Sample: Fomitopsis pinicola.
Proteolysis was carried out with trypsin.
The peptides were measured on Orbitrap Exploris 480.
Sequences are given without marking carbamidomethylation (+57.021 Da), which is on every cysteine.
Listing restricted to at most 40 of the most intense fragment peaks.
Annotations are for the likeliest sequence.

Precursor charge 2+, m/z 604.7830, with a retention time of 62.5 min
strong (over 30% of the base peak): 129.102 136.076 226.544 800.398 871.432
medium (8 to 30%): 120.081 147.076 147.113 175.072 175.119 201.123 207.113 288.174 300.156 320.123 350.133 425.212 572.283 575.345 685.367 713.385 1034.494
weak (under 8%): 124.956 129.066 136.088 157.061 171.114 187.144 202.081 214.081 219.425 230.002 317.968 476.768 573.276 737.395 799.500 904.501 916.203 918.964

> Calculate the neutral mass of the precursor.
The calculation (m/z − 1.00728) × 2 returns 1207.551 Da.

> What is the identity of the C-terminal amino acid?
R, that is, arginine.

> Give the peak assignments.
175.119 [y1], 425.212 [y3], 572.283 [y4], 685.367 [y5], 800.398 [y6], 871.432 [y7], 1034.494 [y8], 175.072 [b2], 157.061 [b2-H2O], 320.123 [b3-H2O], 147.076 [a2], 300.156 [internal-ADI], 350.133 [internal-YAD], 120.081 [imm(F)], 136.076 [imm(Y)]

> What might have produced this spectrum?
SSYADIFYSR [very high]

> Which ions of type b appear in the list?
b2.